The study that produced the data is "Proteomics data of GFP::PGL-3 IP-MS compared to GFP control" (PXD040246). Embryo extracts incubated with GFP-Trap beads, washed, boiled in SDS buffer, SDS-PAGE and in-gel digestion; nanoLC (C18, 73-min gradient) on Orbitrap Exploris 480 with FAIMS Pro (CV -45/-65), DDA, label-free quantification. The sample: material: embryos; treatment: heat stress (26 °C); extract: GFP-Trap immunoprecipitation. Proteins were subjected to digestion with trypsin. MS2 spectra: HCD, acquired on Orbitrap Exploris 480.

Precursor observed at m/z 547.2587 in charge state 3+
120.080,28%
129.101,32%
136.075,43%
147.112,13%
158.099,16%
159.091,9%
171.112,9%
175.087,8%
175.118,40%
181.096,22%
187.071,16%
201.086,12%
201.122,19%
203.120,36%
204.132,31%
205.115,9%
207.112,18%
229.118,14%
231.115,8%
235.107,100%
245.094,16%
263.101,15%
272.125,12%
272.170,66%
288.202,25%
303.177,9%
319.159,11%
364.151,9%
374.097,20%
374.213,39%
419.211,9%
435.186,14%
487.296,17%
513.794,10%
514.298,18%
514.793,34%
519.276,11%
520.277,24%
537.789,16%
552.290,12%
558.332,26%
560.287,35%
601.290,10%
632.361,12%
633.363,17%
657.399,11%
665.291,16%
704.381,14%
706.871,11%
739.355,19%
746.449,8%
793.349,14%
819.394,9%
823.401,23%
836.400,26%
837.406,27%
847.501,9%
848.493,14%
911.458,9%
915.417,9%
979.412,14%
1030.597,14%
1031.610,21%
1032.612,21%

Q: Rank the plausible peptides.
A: YAEALIGEQDM[Oxidation]DLR, almost certain, 99%

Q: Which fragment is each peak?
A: 175.118 is y1, 288.202 is y2, 665.291 is y5, 793.349 is y6, 979.412 is y8, 235.107 is b2, 364.151 is b3, 435.186 is b4, 601.290 is y5-CH4SO, 915.417 is y8-CH4SO, 207.112 is a2, 272.125 is internal AEA, 136.075 is immonium Y